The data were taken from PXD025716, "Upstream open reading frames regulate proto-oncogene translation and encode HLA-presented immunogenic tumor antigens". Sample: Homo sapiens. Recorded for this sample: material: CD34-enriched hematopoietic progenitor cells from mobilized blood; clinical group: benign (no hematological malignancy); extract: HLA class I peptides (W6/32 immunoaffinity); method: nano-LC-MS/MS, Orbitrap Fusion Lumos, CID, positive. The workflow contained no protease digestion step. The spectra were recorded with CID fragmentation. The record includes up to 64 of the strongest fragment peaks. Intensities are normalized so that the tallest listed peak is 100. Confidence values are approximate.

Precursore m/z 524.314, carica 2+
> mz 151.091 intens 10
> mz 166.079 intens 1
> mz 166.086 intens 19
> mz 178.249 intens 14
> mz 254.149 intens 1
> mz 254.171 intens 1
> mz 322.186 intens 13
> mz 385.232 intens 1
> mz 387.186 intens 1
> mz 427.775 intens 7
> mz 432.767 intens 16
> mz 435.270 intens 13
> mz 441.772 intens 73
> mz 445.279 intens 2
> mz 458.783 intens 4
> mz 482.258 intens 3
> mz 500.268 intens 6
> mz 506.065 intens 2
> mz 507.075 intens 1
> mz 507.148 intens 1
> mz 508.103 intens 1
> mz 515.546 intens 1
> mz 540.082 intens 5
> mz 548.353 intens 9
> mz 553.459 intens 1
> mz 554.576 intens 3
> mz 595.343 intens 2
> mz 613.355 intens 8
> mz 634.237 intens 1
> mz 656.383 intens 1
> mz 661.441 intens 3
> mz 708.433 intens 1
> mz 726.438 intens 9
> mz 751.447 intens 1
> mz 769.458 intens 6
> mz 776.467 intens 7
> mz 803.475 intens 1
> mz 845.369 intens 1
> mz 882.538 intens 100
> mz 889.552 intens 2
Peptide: ASLDLLLRF
Confidence in the match: confident
Formula: C49H82N12O13; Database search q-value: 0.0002; Source protein: E3 ubiquitin-protein ligase HERC2 (HERC2, O95714); Residues whose order the peaks leave open: A1-S2
Peak annotations:
- 166.086: y1+
- 322.186: y2+
- 435.270: y3+
- 548.353: y4+
- 661.441: y5+
- 776.467: y6+
- 889.552: y7+
- 445.279: y7++
- 387.186: b4+
- 500.268: b5+
- 613.355: b6+
- 726.438: b7+
- 882.538: b8+
- 441.772: b8++
- 254.149: b3-H2O+
- 482.258: b5-H2O+
- 595.343: b6-H2O+
- 708.433: b7-H2O+
- 432.767: b8-H2O++